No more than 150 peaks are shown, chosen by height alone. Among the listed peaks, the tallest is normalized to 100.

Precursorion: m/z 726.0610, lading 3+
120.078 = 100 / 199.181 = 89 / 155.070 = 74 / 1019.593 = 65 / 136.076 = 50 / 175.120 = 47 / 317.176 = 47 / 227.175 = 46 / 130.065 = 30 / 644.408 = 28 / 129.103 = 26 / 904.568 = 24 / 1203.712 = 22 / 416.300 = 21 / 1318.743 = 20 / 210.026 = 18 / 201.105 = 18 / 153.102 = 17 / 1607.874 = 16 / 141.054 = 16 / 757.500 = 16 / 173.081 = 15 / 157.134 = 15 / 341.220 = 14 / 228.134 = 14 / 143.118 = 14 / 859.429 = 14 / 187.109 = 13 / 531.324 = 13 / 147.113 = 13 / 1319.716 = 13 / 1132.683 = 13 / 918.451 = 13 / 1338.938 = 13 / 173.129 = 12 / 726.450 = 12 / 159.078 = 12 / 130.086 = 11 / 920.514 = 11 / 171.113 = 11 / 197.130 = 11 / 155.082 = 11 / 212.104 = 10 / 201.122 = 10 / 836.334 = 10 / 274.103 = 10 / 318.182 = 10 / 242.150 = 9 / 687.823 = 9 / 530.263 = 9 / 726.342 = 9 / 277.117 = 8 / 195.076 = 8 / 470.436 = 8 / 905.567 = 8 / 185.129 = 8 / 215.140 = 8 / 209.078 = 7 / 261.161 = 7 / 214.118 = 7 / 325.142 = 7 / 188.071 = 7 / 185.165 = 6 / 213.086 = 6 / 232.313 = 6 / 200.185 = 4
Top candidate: ILNPMGTMDAIDFLLDKLR, secure
Intensity explained: 49%
Bonds covered: 13 of 18
Neutral mass: 2175.161 Da
Residues the ladder does not order: P4-M5, G6-M8, K17-L18
Assigned peaks: 120.078 immonium F, 157.134 AI-CO internal, 159.078 GT internal, 175.120 y1+, 185.129 AI internal, 199.181 a2+, 200.185 a2+ isotope, 212.104 NP internal, 227.175 b2+, 228.134 LN internal, 261.161 FL internal, 341.220 b3+, 416.300 y3+, 531.324 y4+, 644.408 y5+, 757.500 y6+, 904.568 y7+, 905.567 y7+ isotope, 1019.593 y8+, 1132.683 y9+, 1203.712 y10+, 1318.743 y11+, 1607.874 y14+

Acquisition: The enzyme used for digestion was trypsin. Source instrument: Q Exactive.